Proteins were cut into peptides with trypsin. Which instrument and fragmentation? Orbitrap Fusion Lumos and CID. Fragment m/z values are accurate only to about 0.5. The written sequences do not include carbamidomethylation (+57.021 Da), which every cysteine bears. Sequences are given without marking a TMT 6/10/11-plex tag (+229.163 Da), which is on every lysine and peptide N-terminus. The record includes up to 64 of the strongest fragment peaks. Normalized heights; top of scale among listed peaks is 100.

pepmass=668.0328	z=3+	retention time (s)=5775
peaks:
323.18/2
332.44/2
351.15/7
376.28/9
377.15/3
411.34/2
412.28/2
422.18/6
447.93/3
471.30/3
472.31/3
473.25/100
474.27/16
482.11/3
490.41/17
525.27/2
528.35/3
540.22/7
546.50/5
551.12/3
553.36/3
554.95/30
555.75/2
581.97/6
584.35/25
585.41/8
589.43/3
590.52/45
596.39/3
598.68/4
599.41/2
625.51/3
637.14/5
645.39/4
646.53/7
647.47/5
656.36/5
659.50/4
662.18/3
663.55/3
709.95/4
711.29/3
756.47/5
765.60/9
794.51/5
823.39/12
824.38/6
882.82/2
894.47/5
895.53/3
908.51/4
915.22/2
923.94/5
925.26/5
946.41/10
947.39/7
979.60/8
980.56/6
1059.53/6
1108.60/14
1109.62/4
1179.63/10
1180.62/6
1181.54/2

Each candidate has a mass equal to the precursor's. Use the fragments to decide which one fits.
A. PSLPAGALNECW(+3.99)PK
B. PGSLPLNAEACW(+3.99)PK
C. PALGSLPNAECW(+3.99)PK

Best fit: B
b and y ions matched to peaks: 10 for A, 16 for B and 8 for C.

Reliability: highly likely
Peak identities: 473.25 -> y2, 590.52 -> b10²⁺, 554.95 -> b9²⁺, 584.35 -> b4, 490.41 -> b8²⁺, 474.27 -> y2 iso1, 1108.60 -> b9, 823.39 -> y4, 1179.63 -> b10, 376.28 -> y1, 765.60 -> b12²⁺, 585.41 -> b4 iso1, 979.60 -> b8, 824.38 -> y4 iso1, 1180.62 -> b10 iso1, 980.56 -> b8 iso1, 794.51 -> b6, 894.47 -> y5, 1109.62 -> b9 iso1, 645.39 -> y3-H2O, 709.95 -> y10²⁺, 908.51 -> b7, 377.15 -> y1 iso1, 471.30 -> b3, 895.53 -> y5 iso1